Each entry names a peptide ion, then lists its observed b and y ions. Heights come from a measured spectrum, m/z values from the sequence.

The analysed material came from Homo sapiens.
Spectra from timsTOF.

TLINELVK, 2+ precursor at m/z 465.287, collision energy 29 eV
215.139 (3) <b2>
246.181 (25) <y2>
328.223 (5) <b3>
359.265 (11) <y3>
442.266 (4) <b4>
488.308 (4) <y4>
571.309 (3) <b5>
602.351 (51) <y5>
684.393 (2) <b6>
715.435 (100) <y6>
783.461 (4) <b7>
828.519 (12) <y7>

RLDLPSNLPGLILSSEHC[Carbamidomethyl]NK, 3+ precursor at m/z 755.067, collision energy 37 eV
261.156 (15) <y2>
385.219 (26) <b3>
387.664 (33) <y6++>
398.719 (56) <b7++>
421.186 (35) <y3>
431.180 (15) <y7++>
455.261 (35) <b8++>
487.722 (34) <y8++>
498.303 (29) <b4>
503.788 (42) <b9++>
532.298 (41) <b10++>
544.264 (38) <y9++>
558.245 (20) <y4>
588.840 (68) <b11++>
600.806 (30) <y10++>
629.316 (38) <y11++>
645.382 (28) <b12++>
677.843 (83) <y12++>
682.388 (30) <b6>
687.288 (30) <y5>
701.924 (29) <b13++>
734.385 (21) <y13++>
745.440 (23) <b14++>
774.320 (51) <y6>
791.406 (25) <y14++>
796.431 (42) <b7>
861.352 (60) <y7>
883.449 (37) <y16++>
909.515 (58) <b8>
922.007 (20) <b17++>
939.991 (24) <y17++>
974.436 (100) <y8>
1002.023 (26) <b18++>
1059.044 (15) <b19++>
1063.589 (10) <b10>
1087.520 (24) <y9>
1176.674 (16) <b11>
1200.604 (21) <y10>
1257.626 (11) <y11>
1289.758 (10) <b12>
1354.678 (21) <y12>

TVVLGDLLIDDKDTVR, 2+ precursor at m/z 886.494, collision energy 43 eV
300.192 (66) <b3>
585.324 (26) <b6>
618.357 (100) <y5>
733.384 (38) <y6>
811.492 (31) <b8>
848.411 (35) <y7>
961.495 (32) <y8>
1074.579 (26) <y9>
1302.690 (19) <y11>
1359.711 (24) <y12>

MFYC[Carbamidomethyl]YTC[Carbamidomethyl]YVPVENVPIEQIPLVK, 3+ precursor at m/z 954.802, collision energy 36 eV
279.116 (60) <b2>
456.318 (47) <y4>
518.824 (100) <y9++>
568.358 (47) <y10++>
625.379 (61) <y11++>
697.461 (25) <y6>
787.961 (24) <y14++>
826.503 (24) <y7>
837.495 (82) <y15++>
866.321 (33) <b6>
939.587 (49) <y8>
999.042 (49) <y17++>
1026.352 (18) <b7>
1036.640 (75) <y9>
1131.098 (63) <y19++>
1135.708 (16) <y10>
1189.415 (49) <b8>
1249.751 (20) <y11>
1288.484 (19) <b9>
1477.862 (27) <y13>
1484.605 (18) <b11>

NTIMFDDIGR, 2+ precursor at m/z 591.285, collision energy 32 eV
216.098 (28) <b2>
232.140 (42) <y2>
329.182 (29) <b3>
345.224 (36) <y3>
460.251 (41) <y4>
575.278 (38) <y5>
722.318 (15) <b6>
722.347 (45) <y6>
853.387 (72) <y7>
950.429 (12) <b8>
966.471 (100) <y8>
1067.519 (29) <y9>

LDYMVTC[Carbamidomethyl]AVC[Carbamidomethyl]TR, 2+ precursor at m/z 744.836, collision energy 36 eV
229.118 (13) <b2>
392.182 (100) <b3>
436.197 (32) <y3>
523.222 (53) <b4>
535.266 (23) <y4>
606.303 (34) <y5>
622.291 (38) <b5>
723.338 (11) <b6>
766.333 (53) <y6>
867.381 (83) <y7>
954.406 (21) <b8>
966.450 (13) <y8>
1053.474 (14) <b9>
1097.490 (8) <y9>
1375.580 (12) <y11>

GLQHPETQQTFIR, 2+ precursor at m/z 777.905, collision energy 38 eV
299.171 (79) <b3>
435.271 (50) <y3>
436.230 (96) <b4>
533.283 (40) <b5>
662.326 (76) <b6>
664.378 (77) <y5>
893.484 (35) <y7>
1022.527 (77) <y8>
1119.579 (100) <y9>
1120.538 (60) <b10>
1256.638 (43) <y10>
1380.691 (24) <b12>

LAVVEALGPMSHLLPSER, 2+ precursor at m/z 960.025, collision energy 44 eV
488.246 (100) <y4>
696.429 (38) <b7>
753.451 (83) <b8>
1223.620 (55) <y11>
1336.704 (32) <y12>
1431.803 (38) <b14>

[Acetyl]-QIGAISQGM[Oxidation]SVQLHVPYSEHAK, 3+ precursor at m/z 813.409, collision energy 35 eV
412.219 (72) <b4>
525.303 (57) <b5>
534.267 (57) <y9++>
740.394 (52) <b7>
821.406 (25) <y14++>
930.468 (97) <y8>
934.472 (41) <b17++>
957.462 (100) <y17++>
1014.004 (46) <y18++>
1049.523 (36) <y19++>
1067.527 (43) <y9>
1111.039 (29) <b20++>
1146.557 (22) <b21++>
1258.610 (58) <b12>